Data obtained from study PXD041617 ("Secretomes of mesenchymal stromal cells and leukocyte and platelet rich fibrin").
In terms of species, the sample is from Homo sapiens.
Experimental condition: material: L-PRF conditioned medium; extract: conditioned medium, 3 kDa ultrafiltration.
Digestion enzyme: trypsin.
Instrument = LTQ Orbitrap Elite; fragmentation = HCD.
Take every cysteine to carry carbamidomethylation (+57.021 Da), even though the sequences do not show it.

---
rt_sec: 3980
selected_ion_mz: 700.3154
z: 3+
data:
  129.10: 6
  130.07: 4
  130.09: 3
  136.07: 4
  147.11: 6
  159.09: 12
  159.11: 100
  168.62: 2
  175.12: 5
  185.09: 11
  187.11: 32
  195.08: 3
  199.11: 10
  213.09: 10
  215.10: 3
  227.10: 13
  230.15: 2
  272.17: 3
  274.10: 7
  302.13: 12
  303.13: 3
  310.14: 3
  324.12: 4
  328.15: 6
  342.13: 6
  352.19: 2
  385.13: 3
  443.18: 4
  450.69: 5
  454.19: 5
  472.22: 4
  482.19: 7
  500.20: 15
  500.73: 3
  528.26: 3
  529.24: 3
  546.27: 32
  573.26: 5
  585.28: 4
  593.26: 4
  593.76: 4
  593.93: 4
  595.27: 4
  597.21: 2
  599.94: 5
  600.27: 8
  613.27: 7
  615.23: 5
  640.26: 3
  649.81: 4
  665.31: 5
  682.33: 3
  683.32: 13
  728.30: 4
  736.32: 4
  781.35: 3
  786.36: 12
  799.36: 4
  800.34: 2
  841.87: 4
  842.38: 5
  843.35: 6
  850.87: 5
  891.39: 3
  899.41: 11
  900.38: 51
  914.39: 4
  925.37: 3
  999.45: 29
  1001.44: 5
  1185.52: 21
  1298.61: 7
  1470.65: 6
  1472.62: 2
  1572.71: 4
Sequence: SVDPETGDLWVGCHPNGMK
Certainty: confident, 99%
Modifications: only the fixed ones
Elemental formula: C89H135N25O30S2
Error: -0.2 ppm
Bonds covered: 13 of 18
Protein match: Serum paraoxonase/arylesterase 1 (PON1, P27169)
Residues: 272-290
Measured neutral mass: 2097.924 Da
Termini: one end was not made by the enzyme
Stretches of unproven order: S1-V2, G7-D8, P15-M18
Assigned peaks:
mz,ion
147.11,y1+
546.27,y5+
683.32,y6+
843.35,y7+
900.38,y8+
450.69,y8++
999.45,y9+
1185.52,y10+
593.26,y10++
1298.61,y11+
649.81,y11++
1470.65,y13+
786.36,y14++
850.87,y15++
899.41,y16++
599.94,y16+++
187.11,b2+
302.13,b3+
914.39,b9+
129.10,y1-H2O+
130.09,y1-NH3+
529.24,y5-NH3+
841.87,y15-H2O++
842.38,y15-NH3++
159.11,a2+
185.09,DP-CO internal
199.11,PE-CO internal
213.09,DP internal
215.10,VD internal
227.10,PE internal
274.10,TGD internal
310.14,PET-H2O internal
324.12,DPE-H2O internal
328.15,PET internal
342.13,DPE internal
443.18,DPET internal
454.19,VGCH internal
472.22,GDLW internal
500.20,PETGD internal
159.09,imm W
593.76,y10++ iso1
600.27,y16+++ iso1